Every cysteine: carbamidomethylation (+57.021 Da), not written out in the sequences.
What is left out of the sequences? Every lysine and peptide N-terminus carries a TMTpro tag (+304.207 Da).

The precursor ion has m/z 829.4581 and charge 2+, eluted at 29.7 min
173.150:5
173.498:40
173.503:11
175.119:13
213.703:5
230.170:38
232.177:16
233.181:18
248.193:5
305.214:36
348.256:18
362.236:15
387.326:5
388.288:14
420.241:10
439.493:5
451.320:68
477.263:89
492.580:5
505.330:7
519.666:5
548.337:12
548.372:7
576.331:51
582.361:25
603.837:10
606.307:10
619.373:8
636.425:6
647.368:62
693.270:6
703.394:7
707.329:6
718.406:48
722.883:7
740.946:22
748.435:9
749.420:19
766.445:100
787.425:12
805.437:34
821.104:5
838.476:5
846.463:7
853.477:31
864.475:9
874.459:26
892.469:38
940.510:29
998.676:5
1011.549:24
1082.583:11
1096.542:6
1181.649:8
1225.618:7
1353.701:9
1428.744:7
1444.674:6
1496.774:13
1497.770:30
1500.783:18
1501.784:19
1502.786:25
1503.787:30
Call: GDVAASSPSMK (99%)
PTMs: only the fixed ones; Monoisotopic mass: 1656.9002 Da; Precursor mass error: +0.9 ppm; Matched intensity: 61%; Bond coverage: 9 of 10; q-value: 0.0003; Species: Rattus norvegicus; Residues whose order the peaks leave open: P8-S9
Fragment ions: y4+ (766.45), b2+ (477.26), y1+ (451.32), b4+ (647.37), b3+ (576.33), b5+ (718.41), b7+ (892.47), whole tag (305.21), b6+ (805.44), y5+ (853.48), y6+ (940.51), b7-H2O+ (874.46), y2+ (582.36), y7+ (1011.55), y4-NH3+ (749.42), b1+ (362.24), a3+ (548.34), b6-H2O+ (787.43), y8+ (1082.58), a7+ (864.48), y4-H2O+ (748.44), y9+ (1181.65), a4+ (619.37)

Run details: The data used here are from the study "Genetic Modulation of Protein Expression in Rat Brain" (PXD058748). This sample is of Rattus norvegicus origin. Sample conditions: material: whole brain. Proteolysis was carried out with trypsin. Note that the data were acquired on Orbitrap Fusion with HCD fragmentation.